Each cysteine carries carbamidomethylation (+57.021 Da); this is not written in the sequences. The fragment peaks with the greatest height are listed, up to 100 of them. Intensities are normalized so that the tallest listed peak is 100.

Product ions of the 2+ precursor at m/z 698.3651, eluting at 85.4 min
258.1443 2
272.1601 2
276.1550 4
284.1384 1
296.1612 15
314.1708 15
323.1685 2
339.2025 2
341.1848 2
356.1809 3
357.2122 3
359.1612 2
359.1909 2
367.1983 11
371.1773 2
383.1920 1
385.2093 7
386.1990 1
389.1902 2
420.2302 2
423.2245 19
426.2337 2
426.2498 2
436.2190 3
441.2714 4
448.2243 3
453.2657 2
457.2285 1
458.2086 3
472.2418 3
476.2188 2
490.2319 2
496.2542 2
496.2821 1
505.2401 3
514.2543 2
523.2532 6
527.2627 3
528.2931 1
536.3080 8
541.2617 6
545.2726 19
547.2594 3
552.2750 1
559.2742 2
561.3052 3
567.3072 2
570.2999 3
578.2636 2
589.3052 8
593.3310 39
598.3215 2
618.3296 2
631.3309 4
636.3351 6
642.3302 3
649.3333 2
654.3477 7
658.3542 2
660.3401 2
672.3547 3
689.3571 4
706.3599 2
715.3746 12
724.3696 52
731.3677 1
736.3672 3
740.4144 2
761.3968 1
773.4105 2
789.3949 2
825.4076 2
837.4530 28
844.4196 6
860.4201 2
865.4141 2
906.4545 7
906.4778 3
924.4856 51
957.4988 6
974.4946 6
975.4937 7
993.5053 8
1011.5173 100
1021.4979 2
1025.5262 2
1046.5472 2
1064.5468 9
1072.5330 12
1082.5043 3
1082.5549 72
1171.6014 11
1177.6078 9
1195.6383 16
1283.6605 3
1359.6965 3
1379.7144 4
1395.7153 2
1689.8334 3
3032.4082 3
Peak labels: 276.1550 (y(2)) | 423.2245 (y(3)) | 536.3080 (y(4)) | 593.3310 (y(5)) | 724.3696 (y(6)) | 837.4530 (y(7)) | 924.4856 (y(8)) | 1011.5173 (y(9)) | 1082.5549 (y(10)) | 1195.6383 (y(11)) | 598.3215 (y(11)²⁺) | 314.1708 (b(3)) | 385.2093 (b(4)) | 472.2418 (b(5)) | 559.2742 (b(6)) | 672.3547 (b(7)) | 860.4201 (b(9)) | 258.1443 (y(2)-H2O) | 706.3599 (y(6)-H2O) | 906.4778 (y(8)-H2O) | 993.5053 (y(9)-H2O) | 1064.5468 (y(10)-H2O) | 296.1612 (b(3)-H2O) | 367.1983 (b(4)-H2O) | 541.2617 (b(6)-H2O) | 654.3477 (b(7)-H2O) | 357.2122 (a(4)) | 689.3571 (parent-H2O²⁺) | 1395.7153 (parent) | 272.1601 (internal-LAS) | 359.1909 (internal-LASS)
Plausible peptides: {"EALASSLMGLFEK": 0.99}
Monoisotopic mass: 1394.7116 Da
Share of listed intensity explained: 67%
Bonds covered: 10 of 12
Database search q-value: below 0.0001
Neutral mass: 1394.716 Da

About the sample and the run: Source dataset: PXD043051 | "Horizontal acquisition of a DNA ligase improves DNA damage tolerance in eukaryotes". Sample from Adineta vaga. Experimental condition: material: whole animal soluble protein extract. Enzymatic digestion was performed using trypsin. Tandem mass spectra were obtained on timsTOF Pro.